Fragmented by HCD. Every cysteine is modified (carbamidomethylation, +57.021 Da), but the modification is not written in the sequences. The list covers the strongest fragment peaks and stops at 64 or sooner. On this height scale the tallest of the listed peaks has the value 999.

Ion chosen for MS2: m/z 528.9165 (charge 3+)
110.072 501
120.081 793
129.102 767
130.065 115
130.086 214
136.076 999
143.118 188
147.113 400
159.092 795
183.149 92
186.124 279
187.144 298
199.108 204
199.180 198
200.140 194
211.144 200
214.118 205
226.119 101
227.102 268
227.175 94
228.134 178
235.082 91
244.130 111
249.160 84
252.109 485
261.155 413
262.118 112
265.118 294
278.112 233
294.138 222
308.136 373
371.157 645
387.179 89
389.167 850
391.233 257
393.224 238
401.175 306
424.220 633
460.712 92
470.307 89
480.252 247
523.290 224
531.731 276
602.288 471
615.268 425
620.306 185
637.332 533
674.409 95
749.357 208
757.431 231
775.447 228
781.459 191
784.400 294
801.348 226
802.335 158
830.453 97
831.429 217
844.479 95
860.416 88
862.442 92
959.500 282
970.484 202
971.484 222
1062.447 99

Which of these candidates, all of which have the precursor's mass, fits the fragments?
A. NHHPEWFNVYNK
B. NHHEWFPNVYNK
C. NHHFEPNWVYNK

Select A (NHHPEWFNVYNK). Matching the b and y ions to the spectrum gives 15 for A, 9 for B and 8 for C.

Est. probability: 99%
Assigned peaks: imm H at 110.07, imm F at 120.08, y1-H2O+ at 129.10, y1-NH3+ at 130.09, imm Y at 136.08, y1+ at 147.11, imm W at 159.09, internal-NV-CO at 186.12, internal-PE-CO at 199.11, internal-NV at 214.12, internal-PE at 227.10, b2-NH3+ at 235.08, y2-NH3+ at 244.13, b2+ at 252.11, y2+ at 261.16, internal-FN at 262.12, internal-YN at 278.11, b5++ at 308.14, b3-H2O+ at 371.16, b3+ at 389.17, b6++ at 401.18, y3+ at 424.22, y4+ at 523.29, b8++ at 531.73, b5+ at 615.27, y5-NH3+ at 620.31, y5+ at 637.33, y6+ at 784.40, b6+ at 801.35, y7+ at 970.48, y7+ 13C at 971.48, b8+ at 1062.45